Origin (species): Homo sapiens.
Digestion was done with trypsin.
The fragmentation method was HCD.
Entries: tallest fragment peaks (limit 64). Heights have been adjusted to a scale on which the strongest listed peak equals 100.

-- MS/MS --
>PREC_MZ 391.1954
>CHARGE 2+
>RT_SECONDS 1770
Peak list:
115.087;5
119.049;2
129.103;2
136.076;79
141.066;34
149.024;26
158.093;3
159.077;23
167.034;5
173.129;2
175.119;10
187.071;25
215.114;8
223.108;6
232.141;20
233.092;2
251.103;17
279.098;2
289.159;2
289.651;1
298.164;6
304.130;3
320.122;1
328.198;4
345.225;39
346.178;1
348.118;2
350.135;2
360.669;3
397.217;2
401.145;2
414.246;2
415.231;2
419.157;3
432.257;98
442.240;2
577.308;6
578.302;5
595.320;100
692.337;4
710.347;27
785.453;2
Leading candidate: ADYSIGR
Chance of being right: 0.99
Theoretical neutral mass: 780.3766 Da | Share of listed intensity explained: 83% | Backbone bonds with an ion: 6 of 6 | Precursor neutral mass: 780.376 Da | Order not fixed by the main ion series: none
Matched peaks:
136.076 → immonium Y
158.093 → y1-NH3
159.077 → a2
175.119 → y1
187.071 → b2
215.114 → y2-NH3
223.108 → int YS-CO
232.141 → y2
233.092 → int YS-H2O
251.103 → int YS
279.098 → int DY
289.159 → y5-H2O++
289.651 → y5-NH3++
298.164 → y5++
328.198 → y3-NH3
345.225 → y3
350.135 → b3
414.246 → y4-H2O
415.231 → y4-NH3
419.157 → b4-H2O
432.257 → y4
577.308 → y5-H2O
595.320 → y5
692.337 → y6-H2O
710.347 → y6